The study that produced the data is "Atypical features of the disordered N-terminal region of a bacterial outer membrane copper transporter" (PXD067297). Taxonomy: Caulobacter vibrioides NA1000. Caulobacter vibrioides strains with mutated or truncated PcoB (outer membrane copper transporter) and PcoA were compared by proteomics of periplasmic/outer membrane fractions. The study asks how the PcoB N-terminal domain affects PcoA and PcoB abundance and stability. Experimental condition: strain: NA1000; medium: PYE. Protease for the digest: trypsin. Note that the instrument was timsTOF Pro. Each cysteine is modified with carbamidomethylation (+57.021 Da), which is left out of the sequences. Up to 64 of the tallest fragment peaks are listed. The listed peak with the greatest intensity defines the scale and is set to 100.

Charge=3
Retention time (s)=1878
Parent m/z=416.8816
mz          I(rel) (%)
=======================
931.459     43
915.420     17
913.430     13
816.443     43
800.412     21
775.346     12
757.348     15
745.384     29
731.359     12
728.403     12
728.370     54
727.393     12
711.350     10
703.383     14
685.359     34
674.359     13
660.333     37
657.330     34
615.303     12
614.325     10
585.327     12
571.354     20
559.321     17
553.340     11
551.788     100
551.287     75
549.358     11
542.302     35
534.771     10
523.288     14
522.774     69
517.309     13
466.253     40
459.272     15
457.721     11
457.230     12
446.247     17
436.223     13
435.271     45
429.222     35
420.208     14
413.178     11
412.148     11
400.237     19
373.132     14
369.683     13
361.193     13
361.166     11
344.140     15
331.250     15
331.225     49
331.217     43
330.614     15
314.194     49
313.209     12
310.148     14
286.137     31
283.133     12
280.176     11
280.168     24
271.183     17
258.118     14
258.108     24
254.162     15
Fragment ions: y10 2+ 13C at 551.788, y10 2+ at 551.287, y9 2+ at 522.774, y6-NH3 at 728.370, y2-NH3 at 314.194, y8 at 931.459, y2 at 331.217, y7 at 816.443, y3-NH3 at 429.222, y4-NH3 at 542.302, y5-NH3 at 657.330, int. GLD at 286.137, y6 at 745.384, int. DAA at 258.108, y4 2+ at 280.168, y3 at 446.247, y4 at 559.321, int. DAAD at 373.132, y8-H2O at 913.430, y5 at 674.359, y6-H2O at 727.393, y8-H2O 2+ at 457.230, y2-H2O at 313.209, y8-NH3 2+ at 457.721
Suggested sequence: FGLDAADLDRR, 0.99
Modifications: none | Elemental formula: C53H85N17O18 | Monoisotopic mass: 1247.6258 Da | Error: -2.3 ppm | Intensity explained: 54% | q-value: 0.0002 | Order not shown by the fragments: none